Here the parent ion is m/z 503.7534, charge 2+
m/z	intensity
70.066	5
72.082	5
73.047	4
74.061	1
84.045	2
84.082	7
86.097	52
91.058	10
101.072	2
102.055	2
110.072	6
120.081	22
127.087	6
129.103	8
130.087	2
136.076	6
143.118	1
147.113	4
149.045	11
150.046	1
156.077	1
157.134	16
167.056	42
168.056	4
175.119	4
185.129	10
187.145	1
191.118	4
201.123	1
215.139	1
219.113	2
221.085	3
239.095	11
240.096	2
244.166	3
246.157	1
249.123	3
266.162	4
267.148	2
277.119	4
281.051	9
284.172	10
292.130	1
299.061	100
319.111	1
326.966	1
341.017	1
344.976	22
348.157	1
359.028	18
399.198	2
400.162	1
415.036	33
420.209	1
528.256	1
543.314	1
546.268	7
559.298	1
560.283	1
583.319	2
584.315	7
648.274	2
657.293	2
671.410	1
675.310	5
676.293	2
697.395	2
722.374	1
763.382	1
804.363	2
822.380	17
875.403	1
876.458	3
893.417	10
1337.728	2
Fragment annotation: 147.113: y1+ +K, 284.172: y2+ +H, 399.198: y3+ +D, 546.268: y4+ +F, 675.310: y5+ +E, 822.380: y6+ +F, 893.417: y7+ +A, 185.129: b2+ +LA, 129.103: y1-H2O+, 130.087: y1-NH3+, 266.162: y2-H2O+, 267.148: y2-NH3+, 528.256: y4-H2O+, 804.363: y6-H2O+, 875.403: y7-H2O+, 157.134: a2+, 348.157: int AFE, 400.162: int FDH, 84.045: immonium E-H2O, 84.082: immonium K-NH3, 86.097: immonium L/I, 102.055: immonium E, 110.072: immonium H, 120.081: immonium F
Suggested sequence: LAFEFDHK
Match probability: 99%
Next best: none
Mods: none
Theoretical neutral mass: 1005.4920 Da
Precursor mass error: +0.3 ppm
Stretches of unproven order: none

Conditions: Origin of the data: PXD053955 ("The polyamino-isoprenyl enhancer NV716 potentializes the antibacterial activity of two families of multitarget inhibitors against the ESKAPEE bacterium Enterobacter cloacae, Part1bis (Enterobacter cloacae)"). Sample from Enterobacter cloacae. Sample conditions: strain: ATCC 23355; material: cell lysate; extract: streptavidin enrichment of click-labelled proteins. The peptides result from digestion with trypsin. Instrument: Q Exactive Plus. Multiply charged fragments may be listed at their singly charged m/z, since the data were charge-deconvoluted.